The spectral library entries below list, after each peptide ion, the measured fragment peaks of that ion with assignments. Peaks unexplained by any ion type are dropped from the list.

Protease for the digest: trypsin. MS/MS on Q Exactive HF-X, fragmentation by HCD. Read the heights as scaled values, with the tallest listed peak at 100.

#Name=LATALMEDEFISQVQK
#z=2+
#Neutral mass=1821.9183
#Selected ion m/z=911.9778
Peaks
1466.734:24 (y(12))
1353.653:65 (y(11))
1222.610:53 (y(10))
1093.565:33 (y(9))
978.538:18 (y(8))
849.498:21 (y(7))
702.426:21 (y(6))
589.339:62 (y(5))
502.306:16 (y(4))
452.294:14 (b(5)-H2O)
374.243:20 (y(3))
357.219:49 (b(4))
339.207:41 (b(4)-H2O)
329.222:12 (a(4))
286.179:70 (b(3))
275.175:15 (y(2))
268.169:60 (b(3)-H2O)
258.148:13 (y(2)-NH3)
228.137:100 (int. QV)
216.101:13 (int. SQ)
200.142:17 (int. QV-CO)
185.131:46 (b(2))
173.094:18 (int. AT)
157.136:24 (a(2))
147.115:29 (y(1))
129.104:14 (y(1)-H2O)
120.083:15 (F immonium)
Confidence: 99%

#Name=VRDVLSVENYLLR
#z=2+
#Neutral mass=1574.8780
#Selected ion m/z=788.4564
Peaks
1320.738:39 (y(11))
993.552:33 (y(8))
779.451:33 (prec-H2O^2)
678.404:33 (y(5))
371.206:40 (b(3))
288.207:36 (y(2))
256.181:31 (b(2))
239.153:47 (b(2)-NH3)
175.121:100 (y(1))
136.078:100 (Y immonium)
102.057:34 (E immonium)
Confidence: 99%

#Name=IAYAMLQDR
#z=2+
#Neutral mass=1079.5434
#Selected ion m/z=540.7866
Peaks
967.480:42 (y(8))
896.441:87 (y(7))
733.376:70 (y(6))
662.337:66 (y(5))
531.295:37 (y(4))
418.210:19 (y(3))
348.197:16 (b(3))
306.149:7 (int. AYA)
290.151:6 (y(2))
185.131:47 (b(2))
175.121:31 (y(1))
157.136:59 (a(2))
136.078:100 (Y immonium)
104.054:6 (M immonium)
101.073:9 (Q immonium)
Confidence: 99%

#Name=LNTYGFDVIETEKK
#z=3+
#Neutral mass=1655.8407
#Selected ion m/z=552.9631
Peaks
1165.624:50 (y(10))
961.535:34 (y(8))
846.505:22 (y(7))
763.888:13 (y(13)-NH3^2)
747.438:59 (y(6))
664.849:17 (y(11)^2)
634.349:63 (y(5))
616.336:16 (y(5)-H2O)
583.318:24 (y(10)^2)
505.305:30 (y(4))
322.145:13 (int. TYG)
320.127:23 (int. GFD)
275.212:30 (y(2))
228.138:49 (b(2))
211.111:31 (b(2)-NH3)
200.142:14 (a(2))
147.115:41 (y(1))
136.078:100 (Y immonium)
130.088:20 (y(1)-NH3)
129.104:72 (y(1)-H2O)
120.083:53 (F immonium)
102.057:40 (E immonium)
Confidence: 99%

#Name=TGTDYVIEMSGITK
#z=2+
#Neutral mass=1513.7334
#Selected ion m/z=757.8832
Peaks
1255.643:16 (y(11))
1238.637:7 (y(11)-H2O+i)
1237.630:5 (y(11)-H2O)
1140.611:22 (y(10))
977.547:57 (y(9))
878.477:100 (y(8))
765.391:49 (y(7))
747.384:9 (y(7)-H2O)
636.347:29 (y(6))
619.280:18 (b(6)-H2O)
538.222:17 (b(5))
520.210:20 (b(5)-H2O)
510.226:14 (a(5))
505.306:20 (y(5))
418.272:14 (y(4))
380.151:11 (int. TDY)
378.171:9 (int. DYV)
375.156:31 (b(4))
357.145:22 (b(4)-H2O)
342.206:5 (int. VIE)
279.101:7 (int. DY)
274.107:5 (int. GTD)
263.142:6 (int. YV)
260.128:13 (b(3))
248.164:22 (y(2))
242.118:6 (b(3)-H2O)
230.154:5 (y(2)-H2O)
217.085:7 (int. TD)
199.074:6 (int. TD-H2O)
159.079:34 (b(2))
147.115:13 (y(1))
136.078:20 (Y immonium)
131.083:6 (a(2))
130.088:7 (y(1)-NH3)
129.104:15 (y(1)-H2O)
Confidence: 99%